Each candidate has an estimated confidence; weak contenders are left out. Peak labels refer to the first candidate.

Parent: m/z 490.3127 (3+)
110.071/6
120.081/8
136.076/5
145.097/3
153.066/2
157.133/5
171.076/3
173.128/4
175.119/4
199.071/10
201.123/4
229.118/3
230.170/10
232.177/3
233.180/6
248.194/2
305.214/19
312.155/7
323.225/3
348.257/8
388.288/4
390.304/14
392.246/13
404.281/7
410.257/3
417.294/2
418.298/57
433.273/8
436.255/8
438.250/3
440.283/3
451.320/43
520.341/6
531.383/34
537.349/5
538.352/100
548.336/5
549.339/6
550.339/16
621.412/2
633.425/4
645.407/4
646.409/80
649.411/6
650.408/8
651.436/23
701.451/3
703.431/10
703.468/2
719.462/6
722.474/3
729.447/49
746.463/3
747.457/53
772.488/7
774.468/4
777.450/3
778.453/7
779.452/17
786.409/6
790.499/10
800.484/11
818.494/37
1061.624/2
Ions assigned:
m/z 173.128: internal-LS-CO
m/z 201.123: internal-LS
m/z 229.118: internal-LD
m/z 305.214: cleaved tag
m/z 390.304: a1
m/z 418.298: b1
m/z 451.320: y1
m/z 520.341: y2-H2O
m/z 531.383: b2
m/z 538.352: y2
m/z 633.425: y3-H2O
m/z 646.409: b3
m/z 651.436: y3
m/z 719.462: a4
m/z 722.474: y4
m/z 729.447: b4-H2O
m/z 747.457: b4
m/z 790.499: a5
m/z 800.484: b5-H2O
m/z 818.494: b5
Suggested sequence: (+304.21)-ILDTALSK(+304.21), confident, 99%
Modifications: a TMTpro tag on the N-terminus and a TMTpro tag on K8 | Chemical formula: C54[13C]14H119N11[15N]4O19 | Backbone bonds with an ion: 7 of 7 | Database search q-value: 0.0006 | Protein match: Porphobilinogen deaminase (Hmbs, P19356) | Protein positions: 63-70 | Taxon: Rattus norvegicus | Observed mass: 1467.916 Da

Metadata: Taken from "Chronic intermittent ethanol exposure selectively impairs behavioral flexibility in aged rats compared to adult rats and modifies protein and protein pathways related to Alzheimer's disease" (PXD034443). The analysed material came from Rattus norvegicus. Conditions of this sample: material: hippocampus; time: aged (70 weeks old at start); tmt mix: ethanol gavage and water gavage rats; fraction: 14. The protease used was trypsin. The mass spectrometer was Q Exactive HF.